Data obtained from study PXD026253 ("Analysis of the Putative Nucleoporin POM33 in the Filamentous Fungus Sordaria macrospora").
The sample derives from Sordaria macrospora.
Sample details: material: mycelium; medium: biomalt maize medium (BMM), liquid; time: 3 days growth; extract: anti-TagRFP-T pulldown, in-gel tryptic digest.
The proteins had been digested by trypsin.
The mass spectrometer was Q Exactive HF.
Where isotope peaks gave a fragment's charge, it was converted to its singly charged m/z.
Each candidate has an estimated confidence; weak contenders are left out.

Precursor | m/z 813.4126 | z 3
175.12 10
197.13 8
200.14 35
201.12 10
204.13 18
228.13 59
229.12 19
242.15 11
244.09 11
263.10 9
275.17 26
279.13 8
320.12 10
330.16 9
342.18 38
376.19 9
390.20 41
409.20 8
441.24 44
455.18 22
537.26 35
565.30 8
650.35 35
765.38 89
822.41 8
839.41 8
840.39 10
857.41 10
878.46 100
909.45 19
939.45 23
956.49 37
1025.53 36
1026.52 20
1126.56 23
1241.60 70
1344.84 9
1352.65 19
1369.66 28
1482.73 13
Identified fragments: 204.13 = y2, 275.17 = y3, 390.20 = y4, 537.26 = y5, 650.35 = y6, 765.38 = y7, 878.46 = y8, 1025.53 = y9, 1126.56 = y10, 1241.60 = y11, 1369.66 = y12, 1482.73 = y13, 228.13 = b2, 342.18 = b3, 441.24 = b4, 857.41 = b7, 956.49 = b8, 1352.65 = y12-NH3, 839.41 = b7-H2O, 840.39 = b7-NH3, 939.45 = b8-NH3, 200.14 = a2, 201.12 = internal EV-CO, 229.12 = internal EV, 242.15 = internal IQ, 244.09 = internal QD, 263.10 = internal FD, 330.16 = internal TEV, 376.19 = internal FLD
First choice: NLNVWTEVIQDTFLDLFDAGK [secure]
Mods: none | Precursor mass error: -0.2 ppm | Matched intensity: 87% | Backbone bonds with an ion: 16 of 20 | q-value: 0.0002 | Protein: Acetyl-CoA hydrolase (SMACR_09176, A0A8S8ZFY2) | Position in protein: 300-320 | Species: Sordaria macrospora | Stretches of unproven order: N1-L2, W5-E7, G20-K21